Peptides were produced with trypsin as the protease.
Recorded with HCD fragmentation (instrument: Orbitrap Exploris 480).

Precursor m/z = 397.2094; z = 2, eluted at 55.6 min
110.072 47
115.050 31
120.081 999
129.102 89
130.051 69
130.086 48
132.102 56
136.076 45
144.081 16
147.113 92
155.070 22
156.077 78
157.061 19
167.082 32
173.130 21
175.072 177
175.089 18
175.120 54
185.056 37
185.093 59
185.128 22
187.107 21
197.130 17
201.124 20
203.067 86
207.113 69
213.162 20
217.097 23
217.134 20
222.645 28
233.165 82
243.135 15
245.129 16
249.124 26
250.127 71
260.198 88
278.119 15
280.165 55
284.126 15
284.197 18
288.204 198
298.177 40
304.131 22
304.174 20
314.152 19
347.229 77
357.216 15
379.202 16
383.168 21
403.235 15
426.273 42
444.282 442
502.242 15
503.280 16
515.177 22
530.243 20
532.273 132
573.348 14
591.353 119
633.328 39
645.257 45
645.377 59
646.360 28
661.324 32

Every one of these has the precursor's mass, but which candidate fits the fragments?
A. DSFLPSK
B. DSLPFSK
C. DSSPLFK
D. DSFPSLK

(D)
Per candidate, the matched b and y ions number 5 for A, 3 for B, 3 for C and 7 for D.

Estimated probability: 98%
Explained peaks: 120.08 = F immonium, 129.10 = y1-H2O, 130.09 = y1-NH3, 147.11 = y1, 167.08 = internal-PS-H2O, 173.13 = internal-SL-CO, 175.07 = a2, 185.06 = b2-H2O, 185.09 = internal-PS, 201.12 = internal-SL, 203.07 = b2, 217.13 = internal-FP-CO, 222.65 = y4 2+, 245.13 = internal-FP, 260.20 = y2, 280.17 = internal-PSL-H2O, 298.18 = internal-PSL, 347.23 = y3, 426.27 = y4-H2O, 444.28 = y4, 591.35 = y5